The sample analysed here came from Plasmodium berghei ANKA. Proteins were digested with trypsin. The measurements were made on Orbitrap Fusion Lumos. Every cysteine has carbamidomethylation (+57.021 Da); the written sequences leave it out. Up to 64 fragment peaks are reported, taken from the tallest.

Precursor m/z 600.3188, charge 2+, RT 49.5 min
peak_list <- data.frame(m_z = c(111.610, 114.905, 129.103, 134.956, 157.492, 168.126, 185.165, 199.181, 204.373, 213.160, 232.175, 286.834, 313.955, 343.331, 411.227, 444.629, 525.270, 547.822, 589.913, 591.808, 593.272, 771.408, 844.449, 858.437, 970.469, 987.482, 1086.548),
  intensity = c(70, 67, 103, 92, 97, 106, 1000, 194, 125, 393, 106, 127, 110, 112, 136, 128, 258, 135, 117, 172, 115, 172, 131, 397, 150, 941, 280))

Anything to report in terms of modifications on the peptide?
No, none to report.

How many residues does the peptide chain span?
The peptide is 10 residues long.

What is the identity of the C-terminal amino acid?
Lysine (K).

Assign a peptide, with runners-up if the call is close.
IVESFVNTYK
P(correct): 99%

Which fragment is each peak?
129.10: y1-H2O
185.17: a2
213.16: b2
411.23: y3
525.27: y4
591.81: precursor-NH3²⁺
771.41: y6
858.44: y7
987.48: y8
1086.55: y9

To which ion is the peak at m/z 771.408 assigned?
That's y6 at m/z 771.408, in other words the last 6 residues (FVNTYK), charge 1+.

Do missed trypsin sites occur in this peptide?
No missed sites.